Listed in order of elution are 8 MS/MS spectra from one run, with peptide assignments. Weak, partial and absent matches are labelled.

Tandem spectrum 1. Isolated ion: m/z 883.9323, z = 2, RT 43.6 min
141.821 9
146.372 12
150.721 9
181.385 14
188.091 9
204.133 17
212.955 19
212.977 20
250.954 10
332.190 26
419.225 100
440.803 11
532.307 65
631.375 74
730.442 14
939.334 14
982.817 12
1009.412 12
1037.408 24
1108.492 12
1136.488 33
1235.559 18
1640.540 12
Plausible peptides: {"IAEDSDC[Trioxidation]RVVVISGAGK": "outside chance"}
Peak identities: 419.225 (y5), 631.375 (y7), 532.307 (y6), 1136.488 (b10), 332.190 (y4), 1037.408 (b9), 1235.559 (b11), 204.133 (y2), 730.442 (y8), 1108.492 (a10)

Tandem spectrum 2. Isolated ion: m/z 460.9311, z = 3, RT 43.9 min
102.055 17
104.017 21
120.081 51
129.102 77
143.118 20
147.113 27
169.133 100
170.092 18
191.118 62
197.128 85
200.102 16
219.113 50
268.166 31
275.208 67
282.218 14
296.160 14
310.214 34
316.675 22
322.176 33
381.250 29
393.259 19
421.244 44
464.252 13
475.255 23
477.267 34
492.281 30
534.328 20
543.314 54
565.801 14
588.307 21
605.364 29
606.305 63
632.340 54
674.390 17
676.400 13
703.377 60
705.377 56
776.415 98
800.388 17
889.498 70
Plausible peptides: {"AQ[Ammonia-loss]IPVIAVESDKK": "uncertain"}
Peak identities: 169.133 (internal PV-28), 776.415 (y7), 197.128 (internal PV), 129.102 (y1-18), 889.498 (y8), 275.208 (y2), 606.305 (y5), 705.377 (y6), 543.314 (y10^2), 421.244 (internal Q[Ammonia-loss]IPV), 310.214 (internal IPV), 477.267 (y4), 322.176 (internal Q[Ammonia-loss]IP), 268.166 (a3), 492.281 (b5), 381.250 (internal PVIA), 605.364 (b6), 147.113 (y1), 475.255 (b5-17), 102.055 (immonium E), 296.160 (b3), 676.400 (b7)

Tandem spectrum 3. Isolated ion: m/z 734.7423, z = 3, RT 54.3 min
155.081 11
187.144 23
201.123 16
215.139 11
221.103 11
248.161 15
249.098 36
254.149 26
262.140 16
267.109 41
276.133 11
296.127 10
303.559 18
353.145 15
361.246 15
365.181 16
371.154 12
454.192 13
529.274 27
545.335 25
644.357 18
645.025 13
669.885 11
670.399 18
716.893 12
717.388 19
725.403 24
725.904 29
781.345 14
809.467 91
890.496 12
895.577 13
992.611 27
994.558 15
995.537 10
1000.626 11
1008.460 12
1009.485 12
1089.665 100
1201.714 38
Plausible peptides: {"ITGPSEPGVFQPPPKPVIVDK": "probable"}
Peak identities: 1089.665 (y10), 809.467 (y15^2), 992.611 (y9), 529.274 (internal PGVFQ), 254.149 (b3-18), 545.335 (y10^2), 187.144 (a2), 644.357 (y18^3), 262.140 (y2), 994.558 (y19^2), 371.154 (internal GPSE), 215.139 (b2)

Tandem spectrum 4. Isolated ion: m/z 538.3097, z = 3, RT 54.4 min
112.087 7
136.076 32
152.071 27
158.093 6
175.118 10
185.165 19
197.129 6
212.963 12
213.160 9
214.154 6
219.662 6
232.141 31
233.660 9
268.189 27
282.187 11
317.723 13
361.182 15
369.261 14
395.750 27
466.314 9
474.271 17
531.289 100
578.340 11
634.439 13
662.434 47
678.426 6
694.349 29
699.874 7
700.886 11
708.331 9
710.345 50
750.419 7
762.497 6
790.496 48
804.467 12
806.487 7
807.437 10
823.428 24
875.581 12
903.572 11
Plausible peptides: unknown

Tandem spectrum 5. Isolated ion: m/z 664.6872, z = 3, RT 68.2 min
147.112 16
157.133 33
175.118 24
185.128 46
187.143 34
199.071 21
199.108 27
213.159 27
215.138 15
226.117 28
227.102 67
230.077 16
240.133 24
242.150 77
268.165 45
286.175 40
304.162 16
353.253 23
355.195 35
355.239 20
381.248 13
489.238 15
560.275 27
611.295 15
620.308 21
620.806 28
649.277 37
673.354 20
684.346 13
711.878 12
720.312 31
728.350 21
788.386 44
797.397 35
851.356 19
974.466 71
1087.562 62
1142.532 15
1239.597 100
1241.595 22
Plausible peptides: no peptide assigned

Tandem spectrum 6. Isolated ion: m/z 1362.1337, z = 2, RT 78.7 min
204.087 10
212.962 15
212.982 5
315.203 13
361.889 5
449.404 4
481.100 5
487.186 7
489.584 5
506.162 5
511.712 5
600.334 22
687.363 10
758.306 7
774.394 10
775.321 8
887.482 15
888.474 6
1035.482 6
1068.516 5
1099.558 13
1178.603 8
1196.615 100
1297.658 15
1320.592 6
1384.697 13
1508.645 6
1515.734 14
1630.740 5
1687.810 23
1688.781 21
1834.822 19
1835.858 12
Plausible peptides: {"LGVDQM[Oxidation]DLFGDMSTPPDLSSPTSPAK selected as M+1": "secure"}
Peak identities: 1196.615 (y12), 1687.810 (y17), 600.334 (y6), 1834.822 (y18), 1297.658 (y13), 887.482 (y9), 1515.734 (y15), 1384.697 (y14), 315.203 (y3), 1099.558 (y11), 774.394 (y8), 687.363 (y7), 1178.603 (y12-18), 775.321 (b7), 758.306 (b7-17), 1508.645 (b14-18), 1035.482 (b9), 1630.740 (y16)

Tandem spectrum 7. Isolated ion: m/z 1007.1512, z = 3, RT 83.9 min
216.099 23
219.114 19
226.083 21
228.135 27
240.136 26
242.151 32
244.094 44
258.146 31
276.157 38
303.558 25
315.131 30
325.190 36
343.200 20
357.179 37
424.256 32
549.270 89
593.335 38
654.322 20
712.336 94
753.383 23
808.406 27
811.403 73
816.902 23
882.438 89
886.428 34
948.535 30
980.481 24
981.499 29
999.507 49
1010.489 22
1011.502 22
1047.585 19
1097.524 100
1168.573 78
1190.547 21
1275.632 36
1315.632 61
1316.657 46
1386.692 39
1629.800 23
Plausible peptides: {"AGLTVDDVDIFEINEAFASQAVYC[Propionamide]VEK selected as M+2": "favoured", "AGLTVDDVDIFEIN[Deamidated]EAFASQAVYC[Propionamide]VEK selected as M+1": "outside chance"}
Peak identities for the first candidate: 1097.524 (y9), 712.336 (y5), 549.270 (y4), 882.438 (y7), 1168.573 (y10), 811.403 (y6), 1315.632 (y11), 999.507 (b10), 244.094 (internal NE), 1386.692 (y12), 276.157 (y2), 357.179 (internal EIN), 325.190 (b4-18), 1275.632 (b12), 886.428 (b9), 242.151 (b3), 424.256 (b5-18), 258.146 (y2-18), 315.131 (internal NEA), 981.499 (b10-18), 228.135 (internal IN), 753.383 (b8-18), 216.099 (internal SQ), 1010.489 (y8), 226.083 (internal NE-18), 343.200 (b4), 654.322 (b7-18), 219.114 (internal AF)

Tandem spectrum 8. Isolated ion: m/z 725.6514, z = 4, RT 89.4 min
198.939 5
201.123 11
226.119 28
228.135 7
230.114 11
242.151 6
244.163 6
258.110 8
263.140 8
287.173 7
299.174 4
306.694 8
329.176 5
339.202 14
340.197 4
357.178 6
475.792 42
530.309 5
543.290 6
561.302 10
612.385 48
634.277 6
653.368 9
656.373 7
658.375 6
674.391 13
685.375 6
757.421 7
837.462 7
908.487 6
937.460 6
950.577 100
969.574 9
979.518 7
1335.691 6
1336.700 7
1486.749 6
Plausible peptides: {"TGAFALLYAAVQEVEAGSGIPQLPQLVR selected as M+1": "probable"}
Peak identities: 950.577 (y8), 612.385 (y5), 475.792 (y8^2), 226.119 (internal PQ), 339.202 (internal IPQ), 674.391 (b7), 230.114 (b3), 561.302 (b6), 306.694 (y5^2), 258.110 (internal QE), 1336.700 (b13 iso1), 979.518 (b10), 228.135 (internal VQ), 656.373 (b7-18), 543.290 (b6-18), 1335.691 (b13), 357.178 (internal VQE), 242.151 (internal QL), 908.487 (b9)

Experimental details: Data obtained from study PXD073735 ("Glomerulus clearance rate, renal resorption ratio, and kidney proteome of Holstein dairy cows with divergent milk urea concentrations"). Sample from Bos taurus. Sample details: strain: German Holstein; material: kidney cortex and medulla; medium: total mixed ration, 15% crude protein. Digest: trypsin. Instrument used: Q Exactive HF.